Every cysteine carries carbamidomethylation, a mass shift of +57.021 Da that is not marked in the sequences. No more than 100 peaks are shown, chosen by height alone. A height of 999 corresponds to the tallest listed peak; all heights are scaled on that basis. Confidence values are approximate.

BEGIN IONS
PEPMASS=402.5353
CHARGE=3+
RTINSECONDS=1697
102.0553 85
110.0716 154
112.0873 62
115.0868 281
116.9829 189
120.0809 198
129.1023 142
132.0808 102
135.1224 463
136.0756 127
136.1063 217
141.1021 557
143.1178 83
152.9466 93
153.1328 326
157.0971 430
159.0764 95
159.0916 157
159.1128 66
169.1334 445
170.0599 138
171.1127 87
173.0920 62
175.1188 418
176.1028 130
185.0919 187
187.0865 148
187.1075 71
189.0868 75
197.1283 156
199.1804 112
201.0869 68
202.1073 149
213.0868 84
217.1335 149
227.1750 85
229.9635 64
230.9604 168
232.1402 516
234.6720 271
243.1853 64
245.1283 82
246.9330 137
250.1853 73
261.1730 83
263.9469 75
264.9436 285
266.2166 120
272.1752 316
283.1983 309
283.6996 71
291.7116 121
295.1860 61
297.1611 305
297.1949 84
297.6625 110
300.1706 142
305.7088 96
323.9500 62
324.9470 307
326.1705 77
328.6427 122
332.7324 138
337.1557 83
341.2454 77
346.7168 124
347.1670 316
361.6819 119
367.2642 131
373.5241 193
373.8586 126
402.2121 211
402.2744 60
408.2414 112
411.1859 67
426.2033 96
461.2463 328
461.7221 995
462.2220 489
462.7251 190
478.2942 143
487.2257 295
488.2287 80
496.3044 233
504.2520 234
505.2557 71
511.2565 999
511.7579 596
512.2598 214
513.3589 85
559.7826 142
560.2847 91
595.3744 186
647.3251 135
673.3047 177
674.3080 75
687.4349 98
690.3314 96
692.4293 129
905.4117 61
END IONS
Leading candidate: SPVAEEFRDR
Confidence: 0.99
Competing matches: -
Mods: none; Mass error: +0.3 ppm; Share of listed intensity explained: 33%; Cleavages seen: 7 of 9; Protein match: Apolipoprotein A-I (Apoa1, Q00623); Position in protein: 165-174; Peptide ends: one end was not made by the enzyme
Interpreted peaks: immonium E (102.06); immonium R-NH3 (112.09); immonium F (120.08); a2+ (157.10); y1+ (175.12); b2+ (185.09); y4++ (297.16); y4++ iso1 (297.66); y5++ (361.68); y9+++ (373.52); y9+++ iso1 (373.86); y6++ (426.20); y7++ (461.72); y7++ iso1 (462.22); y7++ iso2 (462.73); y8++ (511.26); y8++ iso1 (511.76); y8++ iso2 (512.26); y9++ (559.78); y9++ iso1 (560.28); y7-NH3+ (905.41)

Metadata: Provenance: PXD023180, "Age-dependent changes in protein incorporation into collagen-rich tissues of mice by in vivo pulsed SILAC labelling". The sample was sourced from Mus musculus. Experimental condition: treatment: pulsed SILAC heavy lysine diet. Peptides were produced with trypsin as the protease. Precursor fragmentation: HCD.